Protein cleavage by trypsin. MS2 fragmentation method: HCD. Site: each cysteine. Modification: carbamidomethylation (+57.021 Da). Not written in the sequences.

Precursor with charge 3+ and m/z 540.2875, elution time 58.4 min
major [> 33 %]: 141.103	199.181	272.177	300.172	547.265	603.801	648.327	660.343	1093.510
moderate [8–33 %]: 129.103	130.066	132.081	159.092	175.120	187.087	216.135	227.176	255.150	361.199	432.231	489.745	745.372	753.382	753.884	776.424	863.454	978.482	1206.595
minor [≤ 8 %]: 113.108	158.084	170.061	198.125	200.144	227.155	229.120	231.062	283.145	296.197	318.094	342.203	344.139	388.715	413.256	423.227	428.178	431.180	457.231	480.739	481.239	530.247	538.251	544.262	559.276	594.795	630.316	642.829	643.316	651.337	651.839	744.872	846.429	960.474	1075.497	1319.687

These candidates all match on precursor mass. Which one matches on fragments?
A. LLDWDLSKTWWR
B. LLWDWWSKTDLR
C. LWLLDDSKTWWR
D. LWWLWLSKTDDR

The answer is C. Matched b and y ions stand at 11 for A, 6 for B, 17 for C and 5 for D.

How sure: almost certain, 99%
Labelled peaks: 159.09 imm(W) | 175.12 y1 | 198.13 internal-SK-H2O | 199.18 internal-LL-CO | 216.14 internal-SK | 227.18 internal-LL | 229.12 internal-LD | 231.06 internal-DD | 272.18 a2 | 300.17 b2 | 318.09 internal-DDS | 342.20 internal-LLD | 361.20 y2 | 388.72 y5^2+ | 413.26 b3 | 423.23 y6-H2O^2+ | 431.18 internal-LDDS | 432.23 y6^2+ | 457.23 internal-LLDD | 480.74 y7-H2O^2+ | 489.75 y7^2+ | 530.25 y3-NH3 | 538.25 y8-H2O^2+ | 594.80 y9-H2O^2+ | 603.80 y9^2+ | 630.32 y4-H2O | 648.33 y4 | 651.34 y10-H2O^2+ | 651.84 y10-H2O^2+ iso1 | 660.34 y10^2+ | 744.87 y11-NH3^2+ | 745.37 y11-NH3^2+ iso1 | 753.38 y11^2+ | 753.88 y11^2+ iso1 | 776.42 y5 | 846.43 y6-NH3 | 863.45 y6 | 960.47 y7-H2O | 978.48 y7 | 1075.50 y8-H2O | 1093.51 y8 | 1206.60 y9 | 1319.69 y10